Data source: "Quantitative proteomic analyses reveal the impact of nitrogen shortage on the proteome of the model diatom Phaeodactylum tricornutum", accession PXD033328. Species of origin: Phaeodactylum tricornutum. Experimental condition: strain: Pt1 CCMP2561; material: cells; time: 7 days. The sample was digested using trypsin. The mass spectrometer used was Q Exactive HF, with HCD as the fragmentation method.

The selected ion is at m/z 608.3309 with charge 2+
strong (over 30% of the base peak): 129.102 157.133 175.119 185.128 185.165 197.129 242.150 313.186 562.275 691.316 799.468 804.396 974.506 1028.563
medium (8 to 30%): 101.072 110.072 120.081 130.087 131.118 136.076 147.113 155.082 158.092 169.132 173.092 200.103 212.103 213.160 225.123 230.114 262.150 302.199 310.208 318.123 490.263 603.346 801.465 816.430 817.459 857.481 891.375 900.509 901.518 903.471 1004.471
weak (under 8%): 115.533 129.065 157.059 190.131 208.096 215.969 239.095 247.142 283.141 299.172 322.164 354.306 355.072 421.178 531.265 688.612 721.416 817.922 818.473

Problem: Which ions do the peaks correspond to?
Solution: y1 +R at 175.119 | y5 at 562.275 | y6 +E at 691.316 | y7 +I at 804.396 | y8 +V at 903.471 | y9 +A at 974.506 | b2 +IQ at 242.150 | b3 +A at 313.186 | y1-NH3 at 158.092 | y2-NH3 at 318.123 | b2-NH3 at 225.123 | int. QAV at 299.172 | immonium Q at 101.072

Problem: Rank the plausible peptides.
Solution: IQAVIEAGVC(cam)R
Conf.: secure
Looks chimeric with: LAGATPVIVESR/2 at m/z 606.85, with b2 at 185.128 | y2 at 262.150 | y4 at 490.263 | y5 at 603.346 | y7 at 799.468 | y8 at 900.509